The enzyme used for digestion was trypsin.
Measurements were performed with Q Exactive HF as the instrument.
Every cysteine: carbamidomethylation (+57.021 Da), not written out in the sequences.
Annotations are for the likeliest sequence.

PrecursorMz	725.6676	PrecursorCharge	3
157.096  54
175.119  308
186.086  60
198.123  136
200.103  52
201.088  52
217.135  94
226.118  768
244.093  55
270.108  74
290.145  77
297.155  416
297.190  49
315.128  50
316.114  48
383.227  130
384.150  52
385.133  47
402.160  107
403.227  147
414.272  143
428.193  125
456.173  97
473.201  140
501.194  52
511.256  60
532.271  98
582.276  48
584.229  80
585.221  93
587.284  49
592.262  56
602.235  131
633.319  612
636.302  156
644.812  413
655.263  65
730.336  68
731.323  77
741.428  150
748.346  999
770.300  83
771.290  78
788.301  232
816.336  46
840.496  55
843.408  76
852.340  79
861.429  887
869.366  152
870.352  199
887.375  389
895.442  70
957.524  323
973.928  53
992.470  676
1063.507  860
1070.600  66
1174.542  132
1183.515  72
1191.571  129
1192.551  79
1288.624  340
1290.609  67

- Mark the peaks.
  175.119: y1 +R
290.145: y2 +D
403.227: y3 +L
532.271: y4 +E
633.319: y5 +T
748.346: y6 +D
861.429: y7 +I
992.470: y8 +M
1063.507: y9 +A
1191.571: y10 +Q
1288.624: y11 +P
644.812: y11 2+
402.160: b4
473.201: b5 +A
602.235: b6 +E
788.301: b8 +AD
887.375: b9 +V
1183.515: b12 +PQA
730.336: y6-H2O
731.323: y6-NH3
843.408: y7-H2O
1174.542: y10-NH3
587.284: y10-H2O 2+
636.302: y11-NH3 2+
270.108: b3-H2O
384.150: b4-H2O
385.133: b4-NH3
456.173: b5-NH3
584.229: b6-H2O
585.221: b6-NH3
655.263: b7-H2O
770.300: b8-H2O
869.366: b9-H2O
870.352: b9-NH3
186.086: int(NA)
198.123: int(PQ-CO)
200.103: int(QA)
201.088: int(AE)
226.118: int(PQ)
244.093: int(EN)
297.155: int(PQA)
315.128: int(ENA)
316.114: int(EAD)
428.193: int(PQAM)

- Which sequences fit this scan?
  ASENAEADVPQAMIDTELDR
Match confidence: firm, 99%

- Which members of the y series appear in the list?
  y1, y2, y3, y4, y5, y6, y7, y8, y9, y10 and y11.

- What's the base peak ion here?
  m/z 748.346 represents y6, namely the last 6 residues (DTELDR), charge 1+.

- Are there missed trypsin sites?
  The peptide contains none.